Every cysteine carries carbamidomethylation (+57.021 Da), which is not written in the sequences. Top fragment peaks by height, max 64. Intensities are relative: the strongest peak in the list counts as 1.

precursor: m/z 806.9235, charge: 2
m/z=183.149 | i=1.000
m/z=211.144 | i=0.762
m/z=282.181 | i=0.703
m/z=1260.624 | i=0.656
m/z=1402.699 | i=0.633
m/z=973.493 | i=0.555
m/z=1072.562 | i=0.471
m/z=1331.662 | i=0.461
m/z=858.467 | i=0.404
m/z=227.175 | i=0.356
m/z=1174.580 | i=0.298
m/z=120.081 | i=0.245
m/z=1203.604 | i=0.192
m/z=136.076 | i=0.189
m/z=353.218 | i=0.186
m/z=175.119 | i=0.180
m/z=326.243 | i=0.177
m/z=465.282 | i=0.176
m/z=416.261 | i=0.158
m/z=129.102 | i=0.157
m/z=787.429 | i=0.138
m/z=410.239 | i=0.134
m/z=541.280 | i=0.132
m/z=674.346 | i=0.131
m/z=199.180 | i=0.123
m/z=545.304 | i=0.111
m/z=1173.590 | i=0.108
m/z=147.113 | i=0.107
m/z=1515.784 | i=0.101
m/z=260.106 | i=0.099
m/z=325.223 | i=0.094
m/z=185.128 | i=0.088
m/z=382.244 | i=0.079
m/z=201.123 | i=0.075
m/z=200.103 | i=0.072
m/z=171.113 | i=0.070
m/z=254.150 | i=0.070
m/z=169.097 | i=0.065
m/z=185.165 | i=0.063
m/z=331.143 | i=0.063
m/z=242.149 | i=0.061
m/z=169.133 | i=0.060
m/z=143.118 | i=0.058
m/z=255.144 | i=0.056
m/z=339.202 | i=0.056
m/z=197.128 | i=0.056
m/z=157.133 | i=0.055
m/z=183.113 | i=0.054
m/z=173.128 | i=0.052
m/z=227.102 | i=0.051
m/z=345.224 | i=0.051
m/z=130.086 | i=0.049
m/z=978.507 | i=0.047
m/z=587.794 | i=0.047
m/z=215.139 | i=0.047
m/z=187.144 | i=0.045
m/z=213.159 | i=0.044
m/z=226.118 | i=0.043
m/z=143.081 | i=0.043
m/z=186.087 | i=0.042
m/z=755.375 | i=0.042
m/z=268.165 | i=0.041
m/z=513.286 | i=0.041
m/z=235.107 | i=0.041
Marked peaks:
  175.119 y1+ +R
  345.224 y3+ +GI
  416.261 y4+ +A
  545.304 y5+ +E
  674.346 y6+ +E
  787.429 y7+ +L
  858.467 y8+ +A
  973.493 y9+ +D
  1072.562 y10+ +V
  1203.604 y11+ +M
  1260.624 y12+ +G
  1331.662 y13+ +A
  1402.699 y14+ +A
  1515.784 y15+ +L
  211.144 b2+ +PL
  282.181 b3+ +A
  353.218 b4+ +A
  410.239 b5+ +G
  541.280 b6+ +M
  755.375 b8+ +VD
  183.149 a2+
  325.223 a4+
  382.244 a5+
  513.286 a6+
  143.081 int(AA)
  143.118 int(GI-CO)
  157.133 int(LA-CO)
  171.113 int(GI)
  185.128 int(LA)
  200.103 int(AAG)
  242.149 int(AGI)
  260.106 int(AGM)
  331.143 int(AAGM)
Peptide matches:
1. PLAAGMVDALEEAGIR - 99%
Elemental formula: C69H117N19O23S
Precursor error: +2.1 ppm
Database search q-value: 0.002
Species: Acetivibrio thermocellus
Measured neutral mass: 1611.832 Da
Cleavage: one end was not made by the enzyme
Order taken from the database: G14-I15

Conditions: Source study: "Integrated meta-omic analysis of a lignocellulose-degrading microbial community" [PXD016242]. The sample: organism: SEM1b microbial consortium (Ruminiclostridium thermocellum, Coprothermobacter proteolyticus, Methanothermobacter thermautotrophicus and others); material: cells from culture; medium: spruce cellulose medium; time: 13 h. Peptides were generated by digestion with trypsin. Fragmentation was carried out by HCD, with Q Exactive as the instrument.